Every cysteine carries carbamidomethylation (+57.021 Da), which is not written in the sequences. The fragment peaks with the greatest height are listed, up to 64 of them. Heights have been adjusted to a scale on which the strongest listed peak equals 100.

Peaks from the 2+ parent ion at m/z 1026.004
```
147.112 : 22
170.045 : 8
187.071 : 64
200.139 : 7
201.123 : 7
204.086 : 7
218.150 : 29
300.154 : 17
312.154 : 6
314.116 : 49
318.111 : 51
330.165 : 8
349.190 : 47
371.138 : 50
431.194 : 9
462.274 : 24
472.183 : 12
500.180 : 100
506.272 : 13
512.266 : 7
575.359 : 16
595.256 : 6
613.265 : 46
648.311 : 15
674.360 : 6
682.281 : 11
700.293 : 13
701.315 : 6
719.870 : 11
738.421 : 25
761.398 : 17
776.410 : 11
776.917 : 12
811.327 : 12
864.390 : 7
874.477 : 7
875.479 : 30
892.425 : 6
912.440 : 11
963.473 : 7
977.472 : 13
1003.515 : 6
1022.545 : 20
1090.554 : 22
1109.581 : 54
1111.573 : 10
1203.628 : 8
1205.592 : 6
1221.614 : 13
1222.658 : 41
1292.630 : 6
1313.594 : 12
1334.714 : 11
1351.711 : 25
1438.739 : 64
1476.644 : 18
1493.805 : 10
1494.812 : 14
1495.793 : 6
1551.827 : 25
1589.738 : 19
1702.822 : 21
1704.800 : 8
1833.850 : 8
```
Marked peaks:
147.112 y1
218.150 y2
349.190 y3
462.274 y4
575.359 y5
738.421 y6
875.479 y7
1022.545 y8
1109.581 y9
1222.658 y10
1351.711 y11
1438.739 y12
719.870 y12^2+
1551.827 y13
776.410 y13^2+
314.116 b3
371.138 b4
500.180 b5
613.265 b6
700.293 b7
1313.594 b12
1476.644 b13
1589.738 b14
1702.822 b15
1833.850 b16
200.139 y2-H2O
201.123 y2-NH3
595.256 b6-H2O
682.281 b7-H2O
811.327 b8-H2O
472.183 a5
187.071 internal GE
300.154 internal GEL
312.154 internal ELS-H2O
318.111 internal MGE
330.165 internal ELS
431.194 internal MGEL
776.917 y13^2+ isotope
Candidate sequences: {"[-17.0265]-QAMGELSELSFHYLIMAK": 0.99}
Modifications: cyclisation to pyroglutamate on the N-terminus
Molecular formula: C93H143N21O27S2
Bonds covered: 15 of 17
Protein: Pregnancy zone protein (PZP, P20742)
Position in protein: 481-498
Observed mass: 2049.993 Da

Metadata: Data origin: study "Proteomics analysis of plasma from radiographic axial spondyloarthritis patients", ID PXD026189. The sample was obtained from Homo sapiens. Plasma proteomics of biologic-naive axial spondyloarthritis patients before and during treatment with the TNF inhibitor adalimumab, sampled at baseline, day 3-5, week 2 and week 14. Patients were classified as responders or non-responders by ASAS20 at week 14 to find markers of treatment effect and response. The sample: material: depleted plasma; treatment: adalimumab; clinical group: axial spondyloarthritis, responder. The digestion used trypsin. Mass spectrometer: Q Exactive HF.